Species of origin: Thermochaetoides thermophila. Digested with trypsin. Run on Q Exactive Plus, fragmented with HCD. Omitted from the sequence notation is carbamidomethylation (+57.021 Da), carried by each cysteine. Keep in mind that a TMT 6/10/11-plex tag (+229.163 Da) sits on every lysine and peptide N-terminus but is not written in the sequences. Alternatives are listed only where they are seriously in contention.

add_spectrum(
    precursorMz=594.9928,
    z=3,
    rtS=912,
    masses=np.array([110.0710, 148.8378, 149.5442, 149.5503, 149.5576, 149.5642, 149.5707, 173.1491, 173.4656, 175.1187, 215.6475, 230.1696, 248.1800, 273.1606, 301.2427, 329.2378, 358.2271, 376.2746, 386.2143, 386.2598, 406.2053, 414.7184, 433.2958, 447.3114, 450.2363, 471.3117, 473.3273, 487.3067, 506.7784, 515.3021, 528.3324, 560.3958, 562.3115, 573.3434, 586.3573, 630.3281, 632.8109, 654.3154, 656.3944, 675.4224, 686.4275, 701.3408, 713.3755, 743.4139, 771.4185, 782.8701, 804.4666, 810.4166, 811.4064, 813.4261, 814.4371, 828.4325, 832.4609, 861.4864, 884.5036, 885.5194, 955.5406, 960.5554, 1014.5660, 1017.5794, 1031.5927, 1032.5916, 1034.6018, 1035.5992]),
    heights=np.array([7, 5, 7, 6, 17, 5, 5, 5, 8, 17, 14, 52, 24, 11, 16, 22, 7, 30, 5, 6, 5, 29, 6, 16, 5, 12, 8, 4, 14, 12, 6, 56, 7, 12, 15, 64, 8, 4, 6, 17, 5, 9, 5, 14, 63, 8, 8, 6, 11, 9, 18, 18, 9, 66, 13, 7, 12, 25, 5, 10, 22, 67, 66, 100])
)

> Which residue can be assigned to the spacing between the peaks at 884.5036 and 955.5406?
Taking the difference yields 71.0370, in agreement with alanine (A), residue mass 71.0371.

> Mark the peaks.
175.1187 -> y1 +R, 215.6475 -> y3²⁺ +VR, 273.1606 -> y4²⁺ +D, 828.4325 -> y7 +PAD, 414.7184 -> y7²⁺, 450.2363 -> y8²⁺ +A, 506.7784 -> y9²⁺ +L, 713.3755 -> y13²⁺, 358.2271 -> b1 +Q, 471.3117 -> b2 +L, 528.3324 -> b3 +G, 656.3944 -> b4 +Q, 771.4185 -> b5 +D, 884.5036 -> b6 +L, 955.5406 -> b7 +A, 810.4166 -> y7-H2O, 811.4064 -> y7-NH3, 406.2053 -> y7-NH3²⁺, 654.3154 -> int(PADDVR), 230.1696 -> cleaved tag

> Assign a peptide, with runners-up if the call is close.
QLGQDLAPADDVRR - very high, 99%
Probable co-eluting peptide: VGEDIAK (2+, m/z 595.36): 376.2746 -> y1, 386.2598 -> b2, 447.3114 -> y2, 515.3021 -> b3, 560.3958 -> y3, 630.3281 -> b4, 675.4224 -> y4, 743.4139 -> b5, 804.4666 -> y5, 861.4864 -> y6